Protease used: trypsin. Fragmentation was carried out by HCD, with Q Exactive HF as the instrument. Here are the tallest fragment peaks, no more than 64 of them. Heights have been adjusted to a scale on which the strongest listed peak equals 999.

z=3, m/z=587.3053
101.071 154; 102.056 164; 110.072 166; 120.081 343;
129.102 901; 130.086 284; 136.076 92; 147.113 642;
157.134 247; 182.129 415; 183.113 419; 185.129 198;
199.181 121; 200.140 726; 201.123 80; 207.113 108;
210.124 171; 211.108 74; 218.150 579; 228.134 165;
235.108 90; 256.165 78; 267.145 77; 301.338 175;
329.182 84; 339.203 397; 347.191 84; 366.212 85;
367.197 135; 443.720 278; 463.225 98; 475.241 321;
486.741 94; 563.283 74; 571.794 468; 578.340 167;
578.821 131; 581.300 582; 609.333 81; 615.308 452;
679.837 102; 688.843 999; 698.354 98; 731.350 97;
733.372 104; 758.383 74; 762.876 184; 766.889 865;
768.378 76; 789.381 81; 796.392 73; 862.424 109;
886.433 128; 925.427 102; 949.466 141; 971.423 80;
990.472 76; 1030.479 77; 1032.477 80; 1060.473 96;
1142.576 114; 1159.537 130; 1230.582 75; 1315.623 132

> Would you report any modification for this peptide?
Nope.

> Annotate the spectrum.
y1 = 147.113 | y2 = 218.150 | y3 = 347.191 | y7 = 731.350 | y11 = 1142.576 | y11 2+ = 571.794 | y12 2+ = 615.308 | y13 2+ = 688.843 | y15 2+ = 766.889 | b2 = 228.134 | y1-H2O = 129.102 | y1-NH3 = 130.086 | y2-NH3 = 201.123 | y3-H2O = 329.182 | y11-NH3 2+ = 563.283 | y13-H2O 2+ = 679.837 | b2-H2O = 210.124 | b2-NH3 = 211.108 | b3-H2O = 267.145 | b4-H2O = 366.212 | b4-NH3 = 367.197 | b7-NH3 = 698.354 | b15-H2O 2+ = 762.876 | a1 = 101.071 | a2 = 200.140 | prec-H2O 3+ = 581.300 | int. FS-CO = 207.113 | int. FS = 235.108 | int. VGV = 256.165 | imm E = 102.056 | imm F = 120.081

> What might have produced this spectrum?
QVGVFSPARSPGTEEAK (very high)

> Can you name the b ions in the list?
b2.